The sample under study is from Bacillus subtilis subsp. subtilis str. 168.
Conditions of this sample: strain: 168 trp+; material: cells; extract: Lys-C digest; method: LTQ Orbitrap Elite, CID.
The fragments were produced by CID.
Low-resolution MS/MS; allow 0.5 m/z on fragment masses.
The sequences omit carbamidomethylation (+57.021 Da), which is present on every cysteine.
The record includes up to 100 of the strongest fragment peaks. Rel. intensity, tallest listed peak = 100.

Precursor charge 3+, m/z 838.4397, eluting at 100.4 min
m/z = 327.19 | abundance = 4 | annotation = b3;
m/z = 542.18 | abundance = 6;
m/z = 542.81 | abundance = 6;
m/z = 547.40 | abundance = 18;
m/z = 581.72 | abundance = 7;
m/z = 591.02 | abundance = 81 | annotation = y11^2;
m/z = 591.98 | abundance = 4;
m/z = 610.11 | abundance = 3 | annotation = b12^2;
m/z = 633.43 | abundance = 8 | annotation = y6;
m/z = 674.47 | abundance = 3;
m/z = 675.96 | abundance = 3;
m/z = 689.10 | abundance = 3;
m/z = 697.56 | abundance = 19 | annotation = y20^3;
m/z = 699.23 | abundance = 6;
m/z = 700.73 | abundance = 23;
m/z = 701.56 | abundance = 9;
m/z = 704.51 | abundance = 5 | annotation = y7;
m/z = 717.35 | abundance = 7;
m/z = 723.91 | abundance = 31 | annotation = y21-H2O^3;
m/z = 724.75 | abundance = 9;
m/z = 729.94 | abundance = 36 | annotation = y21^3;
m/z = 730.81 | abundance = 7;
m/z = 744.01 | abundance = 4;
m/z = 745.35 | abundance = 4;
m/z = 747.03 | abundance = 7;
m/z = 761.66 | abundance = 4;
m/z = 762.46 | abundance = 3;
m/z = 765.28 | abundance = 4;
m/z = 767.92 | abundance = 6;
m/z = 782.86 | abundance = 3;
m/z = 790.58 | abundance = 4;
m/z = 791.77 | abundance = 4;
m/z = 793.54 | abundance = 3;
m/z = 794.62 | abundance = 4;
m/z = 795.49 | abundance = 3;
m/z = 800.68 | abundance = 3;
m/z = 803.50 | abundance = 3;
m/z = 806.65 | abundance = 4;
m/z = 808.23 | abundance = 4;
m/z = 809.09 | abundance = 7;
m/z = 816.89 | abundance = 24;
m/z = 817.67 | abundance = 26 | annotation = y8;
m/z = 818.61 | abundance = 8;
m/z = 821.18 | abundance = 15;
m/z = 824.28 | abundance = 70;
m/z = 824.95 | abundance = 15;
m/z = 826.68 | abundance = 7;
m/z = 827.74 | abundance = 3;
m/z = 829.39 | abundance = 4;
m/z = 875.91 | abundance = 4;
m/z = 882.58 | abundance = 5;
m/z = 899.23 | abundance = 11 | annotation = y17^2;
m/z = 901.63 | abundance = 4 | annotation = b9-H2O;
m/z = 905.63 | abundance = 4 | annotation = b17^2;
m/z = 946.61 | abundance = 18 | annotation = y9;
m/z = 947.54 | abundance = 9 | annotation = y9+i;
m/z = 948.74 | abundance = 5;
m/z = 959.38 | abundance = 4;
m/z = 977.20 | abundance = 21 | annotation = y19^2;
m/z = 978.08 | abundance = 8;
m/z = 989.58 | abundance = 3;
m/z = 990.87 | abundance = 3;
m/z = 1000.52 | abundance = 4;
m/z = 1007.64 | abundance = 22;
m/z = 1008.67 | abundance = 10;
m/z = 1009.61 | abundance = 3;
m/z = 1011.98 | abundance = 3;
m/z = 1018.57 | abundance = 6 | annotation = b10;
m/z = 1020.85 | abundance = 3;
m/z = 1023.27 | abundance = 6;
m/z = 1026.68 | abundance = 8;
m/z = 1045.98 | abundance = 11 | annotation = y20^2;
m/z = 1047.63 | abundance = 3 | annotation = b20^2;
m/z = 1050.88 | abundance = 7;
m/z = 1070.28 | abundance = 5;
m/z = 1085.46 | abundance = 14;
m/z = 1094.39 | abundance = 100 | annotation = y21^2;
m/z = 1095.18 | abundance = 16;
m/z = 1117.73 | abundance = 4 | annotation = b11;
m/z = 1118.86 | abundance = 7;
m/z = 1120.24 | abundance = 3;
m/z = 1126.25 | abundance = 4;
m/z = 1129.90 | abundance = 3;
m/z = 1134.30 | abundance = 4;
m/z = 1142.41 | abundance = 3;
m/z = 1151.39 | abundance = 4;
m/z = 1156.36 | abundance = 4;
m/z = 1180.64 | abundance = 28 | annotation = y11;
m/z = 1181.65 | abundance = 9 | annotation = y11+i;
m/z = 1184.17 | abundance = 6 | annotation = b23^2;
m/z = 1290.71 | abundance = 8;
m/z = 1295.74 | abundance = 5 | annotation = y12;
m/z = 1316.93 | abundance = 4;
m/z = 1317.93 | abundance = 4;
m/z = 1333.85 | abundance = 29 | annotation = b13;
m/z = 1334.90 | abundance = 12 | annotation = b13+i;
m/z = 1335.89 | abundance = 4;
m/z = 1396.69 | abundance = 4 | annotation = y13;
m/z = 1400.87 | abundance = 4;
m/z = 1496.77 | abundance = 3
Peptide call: [Carbamyl]-AVLPHGVTTVVTDPHEIANVSGEK
Estimated confidence: 0.85
Formula: C109H177N31O37; Explained intensity: 49%; Bonds covered: 14 of 23; From protein: Adenine deaminase (adeC, P39761); Location: 91-114; Organism: Bacillus subtilis